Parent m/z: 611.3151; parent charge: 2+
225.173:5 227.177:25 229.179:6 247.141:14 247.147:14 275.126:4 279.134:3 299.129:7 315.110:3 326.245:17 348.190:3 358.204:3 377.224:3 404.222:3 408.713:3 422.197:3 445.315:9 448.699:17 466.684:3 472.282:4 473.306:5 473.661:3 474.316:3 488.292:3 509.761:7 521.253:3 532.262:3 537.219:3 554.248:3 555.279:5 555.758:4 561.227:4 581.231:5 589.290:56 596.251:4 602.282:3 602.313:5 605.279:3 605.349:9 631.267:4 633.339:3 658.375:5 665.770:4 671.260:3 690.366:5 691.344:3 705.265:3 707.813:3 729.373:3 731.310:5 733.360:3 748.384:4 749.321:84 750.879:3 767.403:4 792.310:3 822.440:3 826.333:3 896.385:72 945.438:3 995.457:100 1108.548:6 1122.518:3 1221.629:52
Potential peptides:
1. LIVFC[+57.0215]GPSGSGK [99%]
Modifications: carbamidomethylation on C5; Monoisotopic mass: 1220.6223 Da; Share of listed intensity explained: 74%; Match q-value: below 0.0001; Protein match: UvrABC system protein A (Amuc_1452, B2UL01); Taxon: Akkermansia muciniphila; Measured neutral mass: 1220.616 Da
Annotated peaks: 995.457 [y10], 749.321 [y8], 896.385 [y9], 589.290 [y7], 1221.629 [precursor], 227.177 [b2], 326.245 [b3], 448.699 [y9++], 247.141 [internal-VF], 605.349 [a5], 445.315 [a4], 1108.548 [y11], 731.310 [y8-H2O], 602.313 [precursor-H2O++], 690.366 [b6], 473.306 [b4], 348.190 [y4], 315.110 [internal-C[+57.0215]GP], 633.339 [b5], 532.262 [y6]

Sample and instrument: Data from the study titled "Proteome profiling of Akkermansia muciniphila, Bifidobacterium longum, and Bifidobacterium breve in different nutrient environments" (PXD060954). The analysed material came from Akkermansia muciniphila ATCC BAA-835. Conditions of this sample: strain: ATCC BAA-835; treatment: monoculture; medium: BHI base medium; material: cell pellet; time: 24 h. Enzymatic digestion was performed using trypsin. Recorded on timsTOF Pro.